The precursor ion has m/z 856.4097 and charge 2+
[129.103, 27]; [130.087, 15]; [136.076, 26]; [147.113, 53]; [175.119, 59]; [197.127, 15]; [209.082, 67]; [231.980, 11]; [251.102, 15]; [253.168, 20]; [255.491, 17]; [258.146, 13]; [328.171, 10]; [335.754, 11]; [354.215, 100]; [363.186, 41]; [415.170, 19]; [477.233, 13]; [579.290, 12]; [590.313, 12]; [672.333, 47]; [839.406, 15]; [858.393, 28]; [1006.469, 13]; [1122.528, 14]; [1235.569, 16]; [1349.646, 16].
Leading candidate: LRTEGDGEYTLNSEK (fairly high)
PTMs: none; Formula: C71H114N20O29; Precursor mass error: -0.7 ppm; Cleavages seen: 6 of 14; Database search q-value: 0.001; Order taken from the database: L1-D6, G7-E8, Y9-T10, S13-E14
Peaks accounted for:
mz,ion
129.103,y1-H2O
130.087,y1-NH3
136.076,Imm-Y
147.113,y1
253.168,b2-NH3
258.146,y2-H2O
354.215,b3-NH3
363.186,y3
477.233,y4
590.313,y5
672.333,b6
858.393,b8
1122.528,b10
1235.569,b11
1349.646,b12

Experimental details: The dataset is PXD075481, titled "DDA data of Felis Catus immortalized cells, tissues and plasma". The origin of the sample is Felis catus. Sample conditions: material: brain tissue; health: healthy. Peptides were produced with trypsin as the protease. Instrument used: Q Exactive HF. Fragmentation used: HCD.